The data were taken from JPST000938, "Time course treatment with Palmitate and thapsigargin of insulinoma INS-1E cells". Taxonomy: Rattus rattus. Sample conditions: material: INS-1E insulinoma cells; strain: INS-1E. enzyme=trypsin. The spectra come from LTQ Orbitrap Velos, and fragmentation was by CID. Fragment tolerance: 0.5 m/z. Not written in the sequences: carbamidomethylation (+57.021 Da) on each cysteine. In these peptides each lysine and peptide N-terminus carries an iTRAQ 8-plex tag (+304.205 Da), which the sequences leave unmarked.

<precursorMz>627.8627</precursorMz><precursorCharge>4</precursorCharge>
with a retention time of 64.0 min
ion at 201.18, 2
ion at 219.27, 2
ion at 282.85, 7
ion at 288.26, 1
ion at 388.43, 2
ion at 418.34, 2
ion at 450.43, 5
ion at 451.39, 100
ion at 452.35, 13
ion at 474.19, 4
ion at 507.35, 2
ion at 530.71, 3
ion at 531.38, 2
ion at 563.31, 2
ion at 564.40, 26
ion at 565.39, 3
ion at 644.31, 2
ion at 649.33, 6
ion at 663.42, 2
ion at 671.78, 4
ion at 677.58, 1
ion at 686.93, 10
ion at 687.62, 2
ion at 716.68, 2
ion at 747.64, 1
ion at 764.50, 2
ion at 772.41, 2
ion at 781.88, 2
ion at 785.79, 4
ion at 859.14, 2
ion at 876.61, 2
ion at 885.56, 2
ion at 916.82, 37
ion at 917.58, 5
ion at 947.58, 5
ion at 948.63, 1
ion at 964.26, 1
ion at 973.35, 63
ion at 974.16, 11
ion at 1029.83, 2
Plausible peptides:
1) ITLDEALQHPFFDLLK 0.99
PTMs: only the fixed ones
Molecular formula: C104[13C]14H186N26[15N]2O31
Calculated mass: 2507.4249 Da
Matched intensity: 78%
Precursor neutral mass: 2507.422 Da
Stretches of unproven order: I1-A6, L7-H9, P10-F11
Ions assigned: y1+ +K (451.39) | y2+ +L (564.40) | y2++ (282.85) | y10++ (781.88) | b6+ (947.58) | b9++ +LQH (663.42) | b11++ +PF (785.79) | b12++ +F (859.14) | b13++ +D (916.82) | b14++ +L (973.35) | y10-H2O++ (772.41) | y1+ 13C (452.35) | y2+ 13C (565.39) | b6+ 13C (948.63)